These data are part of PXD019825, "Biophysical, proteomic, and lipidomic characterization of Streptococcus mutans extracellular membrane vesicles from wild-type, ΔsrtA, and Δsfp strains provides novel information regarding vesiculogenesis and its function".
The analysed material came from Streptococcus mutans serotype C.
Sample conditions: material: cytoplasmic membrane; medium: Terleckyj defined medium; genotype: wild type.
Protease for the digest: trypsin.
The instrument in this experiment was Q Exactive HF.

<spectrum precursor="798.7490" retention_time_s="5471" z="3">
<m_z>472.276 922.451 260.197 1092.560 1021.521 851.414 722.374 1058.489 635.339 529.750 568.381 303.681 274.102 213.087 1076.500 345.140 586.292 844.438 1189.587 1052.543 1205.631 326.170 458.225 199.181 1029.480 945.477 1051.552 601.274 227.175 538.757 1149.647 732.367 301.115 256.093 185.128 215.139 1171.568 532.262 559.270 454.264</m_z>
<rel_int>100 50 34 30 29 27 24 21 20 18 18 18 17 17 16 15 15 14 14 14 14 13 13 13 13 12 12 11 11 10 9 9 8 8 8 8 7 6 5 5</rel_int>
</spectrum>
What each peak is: int(AL) at 185.128 | int(IL-CO) at 199.181 | int(PD) at 213.087 | int(IL) at 227.175 | b3-H2O+ at 256.093 | y2+ at 260.197 | b3+ at 274.102 | int(PDL) at 326.170 | b4+ at 345.140 | y4-H2O+ at 454.264 | b5+ at 458.225 | y4+ at 472.276 | b11-H2O++ at 529.750 | b11++ at 538.757 | b12-H2O++ at 586.292 | y5+ at 635.339 | y6+ at 722.374 | y7+ at 851.414 | y8+ at 922.451 | y9+ at 1021.521 | y20-NH3++ at 1052.543 | b11-H2O+ at 1058.489 | b11+ at 1076.500 | y10+ at 1092.560 | b12-H2O+ at 1171.568 | b12+ at 1189.587 | y11+ at 1205.631
Putative peptide: ASDALGKQM(ox)ASILAVAESYPDLK, very strong
Calculated mass: 2393.2148 Da | Mass error: +4.3 ppm | Explained intensity: 80% | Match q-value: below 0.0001 | Protein: LemA family protein (lemA, Q93D94) | Protein's organism: Streptococcus mutans | Stretches of unproven order: A1-D3, G6-S11, P20-D21, L22-K23